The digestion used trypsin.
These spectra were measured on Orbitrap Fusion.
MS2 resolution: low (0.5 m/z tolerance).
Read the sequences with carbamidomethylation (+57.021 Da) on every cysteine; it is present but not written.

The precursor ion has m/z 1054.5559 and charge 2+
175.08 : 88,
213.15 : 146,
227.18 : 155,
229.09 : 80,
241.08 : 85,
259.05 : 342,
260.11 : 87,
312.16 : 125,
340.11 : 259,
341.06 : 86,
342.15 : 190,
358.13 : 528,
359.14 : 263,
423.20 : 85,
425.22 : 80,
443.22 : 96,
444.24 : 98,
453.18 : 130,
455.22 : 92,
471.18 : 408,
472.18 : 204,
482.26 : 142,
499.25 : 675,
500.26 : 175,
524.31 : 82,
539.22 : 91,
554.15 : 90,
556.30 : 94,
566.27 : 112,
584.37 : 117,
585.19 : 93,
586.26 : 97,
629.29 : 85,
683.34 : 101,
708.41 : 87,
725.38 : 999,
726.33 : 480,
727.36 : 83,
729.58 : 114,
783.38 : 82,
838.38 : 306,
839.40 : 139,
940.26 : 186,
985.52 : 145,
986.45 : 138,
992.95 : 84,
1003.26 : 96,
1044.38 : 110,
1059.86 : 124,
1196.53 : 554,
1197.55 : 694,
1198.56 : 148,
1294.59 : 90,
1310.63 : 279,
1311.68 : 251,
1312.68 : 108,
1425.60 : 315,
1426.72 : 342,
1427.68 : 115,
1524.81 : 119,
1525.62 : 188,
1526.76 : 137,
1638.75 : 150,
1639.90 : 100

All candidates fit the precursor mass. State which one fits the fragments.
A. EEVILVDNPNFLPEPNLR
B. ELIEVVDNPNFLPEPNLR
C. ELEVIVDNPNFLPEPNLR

A = EEVILVDNPNFLPEPNLR.

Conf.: firm
What each peak is: 725.38 = y6+; 499.25 = y4+; 1196.53 = y10+; 358.13 = b3+; 726.33 = y6+ 13C; 471.18 = b4+; 259.05 = b2+; 1426.72 = y12+ 13C; 1425.60 = y12+; 838.38 = y7+; 1310.63 = y11+; 340.11 = b3-H2O+; 1311.68 = y11+ 13C; 500.26 = y4+ 13C; 985.52 = y8+; 482.26 = y4-NH3+; 839.40 = y7+ 13C; 453.18 = b4-H2O+; 1524.81 = y13+; 584.37 = b5+; 566.27 = b5-H2O+; 683.34 = b6+; 443.22 = a4+; 556.30 = a5+; 175.08 = y1+; 708.41 = y6-NH3+; 241.08 = b2-H2O+